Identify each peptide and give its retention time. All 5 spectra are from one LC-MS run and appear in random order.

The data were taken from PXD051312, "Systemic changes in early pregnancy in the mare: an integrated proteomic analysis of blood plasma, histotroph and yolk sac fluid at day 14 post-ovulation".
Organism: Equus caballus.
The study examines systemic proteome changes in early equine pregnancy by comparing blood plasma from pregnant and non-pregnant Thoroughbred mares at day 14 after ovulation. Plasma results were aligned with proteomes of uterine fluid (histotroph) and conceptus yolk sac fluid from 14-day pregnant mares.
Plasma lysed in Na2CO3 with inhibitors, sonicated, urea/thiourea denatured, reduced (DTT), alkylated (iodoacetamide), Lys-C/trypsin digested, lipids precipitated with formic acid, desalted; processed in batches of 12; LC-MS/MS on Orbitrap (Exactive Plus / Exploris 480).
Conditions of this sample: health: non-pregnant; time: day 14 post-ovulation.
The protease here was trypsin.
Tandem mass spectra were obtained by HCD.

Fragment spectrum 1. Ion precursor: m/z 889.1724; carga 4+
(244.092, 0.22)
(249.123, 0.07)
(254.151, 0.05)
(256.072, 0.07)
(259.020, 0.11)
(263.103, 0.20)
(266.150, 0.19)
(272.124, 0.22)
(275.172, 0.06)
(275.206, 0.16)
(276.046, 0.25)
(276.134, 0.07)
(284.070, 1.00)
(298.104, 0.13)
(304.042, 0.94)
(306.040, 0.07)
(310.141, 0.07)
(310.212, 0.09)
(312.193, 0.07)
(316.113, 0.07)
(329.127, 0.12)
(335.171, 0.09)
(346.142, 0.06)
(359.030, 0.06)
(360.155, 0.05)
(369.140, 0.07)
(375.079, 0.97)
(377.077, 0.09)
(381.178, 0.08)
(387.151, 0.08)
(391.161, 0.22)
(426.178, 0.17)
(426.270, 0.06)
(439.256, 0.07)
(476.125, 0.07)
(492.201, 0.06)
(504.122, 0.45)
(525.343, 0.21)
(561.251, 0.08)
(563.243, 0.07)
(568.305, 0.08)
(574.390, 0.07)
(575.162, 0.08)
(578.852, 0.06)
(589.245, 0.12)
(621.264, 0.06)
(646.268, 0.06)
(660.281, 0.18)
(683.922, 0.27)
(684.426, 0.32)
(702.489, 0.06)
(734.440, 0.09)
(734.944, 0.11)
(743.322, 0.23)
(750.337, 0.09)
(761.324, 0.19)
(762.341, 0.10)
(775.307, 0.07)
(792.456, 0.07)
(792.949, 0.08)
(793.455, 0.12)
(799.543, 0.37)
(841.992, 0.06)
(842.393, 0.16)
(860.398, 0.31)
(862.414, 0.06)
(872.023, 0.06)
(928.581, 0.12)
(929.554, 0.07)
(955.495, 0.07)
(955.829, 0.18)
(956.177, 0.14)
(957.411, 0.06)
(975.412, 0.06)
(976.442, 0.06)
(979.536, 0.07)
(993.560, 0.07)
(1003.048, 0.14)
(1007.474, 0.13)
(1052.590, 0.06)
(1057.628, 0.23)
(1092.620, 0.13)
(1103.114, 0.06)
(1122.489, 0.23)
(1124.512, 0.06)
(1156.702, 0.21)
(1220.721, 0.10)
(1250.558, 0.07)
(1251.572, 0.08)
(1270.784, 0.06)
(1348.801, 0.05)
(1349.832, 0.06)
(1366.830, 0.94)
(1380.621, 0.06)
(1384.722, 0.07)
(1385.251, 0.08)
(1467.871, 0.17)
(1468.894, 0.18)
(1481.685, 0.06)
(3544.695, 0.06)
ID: C[Pyro-carbamidomethyl]C[Carbamidomethyl]AEADPPAC[Carbamidomethyl]YATVFDQFTPLVEEPKSLVKK
Match confidence: fairly high, 90%
Ions assigned: 266.150 (int(PPA)); 272.124 (int(AEA)); 275.206 (y2); 276.046 (a2); 298.104 (int(EAD-H2O)); 304.042 (b2); 310.141 (int(DPP)); 310.212 (int(PLV)); 312.193 (int(TPL)); 316.113 (int(EAD)); 329.127 (int(PAC[Carbamidomethyl])); 375.079 (b3); 381.178 (int(ADPP)); 387.151 (int(AEAD)); 391.161 (int(FDQ)); 426.178 (int(PPAC[Carbamidomethyl])); 426.270 (int(PKSL)); 439.256 (int(PLVE)); 476.125 (a4); 504.122 (b4); 525.343 (int(PKSLV)); 574.390 (y5); 575.162 (b5); 578.852 (y10++); 589.245 (int(PPAC[Carbamidomethyl]Y)); 660.281 (int(PPAC[Carbamidomethyl]YA)); 683.922 (y12++); 684.426 (y12++ isotope); 702.489 (y6); 734.440 (y13++); 734.944 (y13++ isotope); 799.543 (y7); 928.581 (y8); 955.495 (y25+++); 955.829 (y25+++ isotope); 1003.048 (y17++); 1052.590 (y18++); 1057.628 (y9); 1103.114 (y19++); 1156.702 (y10); 1348.801 (y12-H2O); 1366.830 (y12); 1467.871 (y13)
RT (min): 85.5

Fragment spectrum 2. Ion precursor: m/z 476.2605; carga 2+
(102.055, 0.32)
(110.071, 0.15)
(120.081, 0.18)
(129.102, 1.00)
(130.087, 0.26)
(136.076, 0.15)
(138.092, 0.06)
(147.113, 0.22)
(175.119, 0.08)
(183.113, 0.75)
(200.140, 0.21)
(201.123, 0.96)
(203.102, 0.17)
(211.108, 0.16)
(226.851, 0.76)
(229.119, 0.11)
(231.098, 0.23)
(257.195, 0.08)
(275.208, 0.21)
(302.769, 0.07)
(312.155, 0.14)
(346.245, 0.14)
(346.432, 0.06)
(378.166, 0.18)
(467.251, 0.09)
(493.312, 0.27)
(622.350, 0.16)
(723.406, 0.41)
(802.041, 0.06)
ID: EVTEFAKK
Match confidence: high, 99%
Ions assigned: 102.055 (a1); 120.081 (imm F); 129.102 (y1-H2O); 130.087 (y1-NH3); 147.113 (y1); 200.140 (int(AK)); 201.123 (a2); 203.102 (int(TE-CO)); 211.108 (b2-H2O); 229.119 (b2); 231.098 (int(TE)); 257.195 (y2-H2O); 275.208 (y2); 312.155 (b3-H2O); 346.245 (y3); 378.166 (int(TEF)); 467.251 (p-H2O++); 493.312 (y4); 622.350 (y5); 723.406 (y6)
RT (min): 19.2

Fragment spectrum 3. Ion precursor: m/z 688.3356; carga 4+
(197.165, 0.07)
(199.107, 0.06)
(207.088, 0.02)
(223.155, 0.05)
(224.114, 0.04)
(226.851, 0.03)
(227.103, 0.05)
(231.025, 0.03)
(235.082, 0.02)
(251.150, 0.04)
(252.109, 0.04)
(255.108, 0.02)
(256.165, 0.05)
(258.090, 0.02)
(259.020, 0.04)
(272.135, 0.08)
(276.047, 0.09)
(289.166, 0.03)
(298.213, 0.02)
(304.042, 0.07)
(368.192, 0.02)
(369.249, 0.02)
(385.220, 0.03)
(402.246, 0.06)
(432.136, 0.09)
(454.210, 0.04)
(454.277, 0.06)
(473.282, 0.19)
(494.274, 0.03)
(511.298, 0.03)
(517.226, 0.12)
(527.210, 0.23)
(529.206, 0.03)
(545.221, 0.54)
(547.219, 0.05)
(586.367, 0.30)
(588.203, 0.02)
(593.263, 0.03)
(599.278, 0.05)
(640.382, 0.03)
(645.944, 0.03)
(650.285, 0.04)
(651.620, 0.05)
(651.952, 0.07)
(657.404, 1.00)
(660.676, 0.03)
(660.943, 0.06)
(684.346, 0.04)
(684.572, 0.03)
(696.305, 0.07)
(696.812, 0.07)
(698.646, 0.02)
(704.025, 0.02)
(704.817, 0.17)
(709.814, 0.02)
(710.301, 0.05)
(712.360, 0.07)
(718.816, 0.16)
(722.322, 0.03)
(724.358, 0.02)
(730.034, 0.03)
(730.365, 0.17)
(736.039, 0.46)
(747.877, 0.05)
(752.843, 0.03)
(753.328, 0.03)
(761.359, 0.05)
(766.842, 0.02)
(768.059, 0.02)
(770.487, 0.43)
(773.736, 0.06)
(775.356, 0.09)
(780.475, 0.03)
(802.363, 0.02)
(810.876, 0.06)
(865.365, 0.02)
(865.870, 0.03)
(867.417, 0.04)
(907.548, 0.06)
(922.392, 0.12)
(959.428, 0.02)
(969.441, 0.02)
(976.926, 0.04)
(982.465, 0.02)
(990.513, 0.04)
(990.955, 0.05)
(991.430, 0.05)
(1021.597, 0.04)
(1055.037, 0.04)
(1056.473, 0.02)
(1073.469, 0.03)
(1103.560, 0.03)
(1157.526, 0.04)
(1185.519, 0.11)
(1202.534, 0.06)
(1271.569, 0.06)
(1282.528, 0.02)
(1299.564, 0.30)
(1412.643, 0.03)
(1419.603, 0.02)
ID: C[Pyro-carbamidomethyl]C[Carbamidomethyl]KLPESERLPC[Carbamidomethyl]SENHLALALNR
Match confidence: fairly high, 90%
Ions assigned: 199.107 (int(PE-CO)); 223.155 (int(HL-CO)); 224.114 (int(NH-CO)); 227.103 (int(PE)); 251.150 (int(HL)); 252.109 (int(NH)); 256.165 (int(ALA)); 258.090 (int(PC[Carbamidomethyl])); 272.135 (y2-NH3); 276.047 (a2); 298.213 (int(LAL)); 304.042 (b2); 369.249 (int(LALA)); 385.220 (y3-NH3); 402.246 (y3); 432.136 (b3); 454.277 (y8++); 473.282 (y4); 511.298 (y9++); 517.226 (a4); 527.210 (b4-H2O); 545.221 (b4); 586.367 (y5); 599.278 (int(PESER)); 640.382 (y6-NH3); 657.404 (y6); 660.676 (y17+++); 660.943 (b16+++); 698.646 (b17+++); 712.360 (int(PESERL)); 722.322 (b18+++); 736.039 (y19+++); 747.877 (y13++); 770.487 (y7); 773.736 (y20+++); 865.365 (b14++); 865.870 (b14++ isotope); 907.548 (y8); 922.392 (b15++); 990.513 (y17++); 1021.597 (y9); 1055.037 (y18++); 1103.560 (y19++)
RT (min): 52.8

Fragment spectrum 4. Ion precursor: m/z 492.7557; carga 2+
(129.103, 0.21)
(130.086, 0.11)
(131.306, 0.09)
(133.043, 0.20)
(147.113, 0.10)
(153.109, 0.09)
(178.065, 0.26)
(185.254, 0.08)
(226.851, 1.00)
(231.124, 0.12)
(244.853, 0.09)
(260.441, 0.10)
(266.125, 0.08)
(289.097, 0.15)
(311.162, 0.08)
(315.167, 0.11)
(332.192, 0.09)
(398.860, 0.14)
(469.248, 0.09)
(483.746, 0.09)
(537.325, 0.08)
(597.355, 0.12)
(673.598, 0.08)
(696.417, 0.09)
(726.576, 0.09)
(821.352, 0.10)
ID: C[Carbamidomethyl]QVKHQGK
Match confidence: high, 99%
Ions assigned: 129.103 (y1-H2O); 130.086 (y1-NH3); 133.043 (a1); 147.113 (y1); 289.097 (b2); 315.167 (y3-NH3); 332.192 (y3); 469.248 (y4); 483.746 (p-H2O++); 597.355 (y5); 696.417 (y6)
RT (min): 17.8

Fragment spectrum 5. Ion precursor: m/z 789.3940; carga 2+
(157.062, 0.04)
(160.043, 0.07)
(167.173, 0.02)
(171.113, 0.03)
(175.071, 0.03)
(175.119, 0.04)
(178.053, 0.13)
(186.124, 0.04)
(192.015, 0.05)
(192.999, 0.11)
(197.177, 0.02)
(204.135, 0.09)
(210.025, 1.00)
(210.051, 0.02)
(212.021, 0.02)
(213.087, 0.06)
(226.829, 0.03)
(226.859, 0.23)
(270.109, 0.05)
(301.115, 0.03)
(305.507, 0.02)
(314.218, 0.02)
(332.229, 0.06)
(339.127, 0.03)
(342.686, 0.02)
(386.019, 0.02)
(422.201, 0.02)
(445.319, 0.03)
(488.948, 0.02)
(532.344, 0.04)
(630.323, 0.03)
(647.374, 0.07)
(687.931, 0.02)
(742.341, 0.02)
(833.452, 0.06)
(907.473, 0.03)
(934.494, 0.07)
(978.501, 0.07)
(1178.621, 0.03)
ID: SSSGPDLTWN[Deamidated]SLKGK
Match confidence: high, 99%
Ions assigned: 157.062 (b2-H2O); 175.071 (b2); 186.124 (y2-H2O); 204.135 (y2); 301.115 (b4-H2O); 314.218 (y3-H2O); 332.229 (y3); 445.319 (y4); 532.344 (y5); 630.323 (y11++); 647.374 (y6); 833.452 (y7); 934.494 (y8)
RT (min): 40.7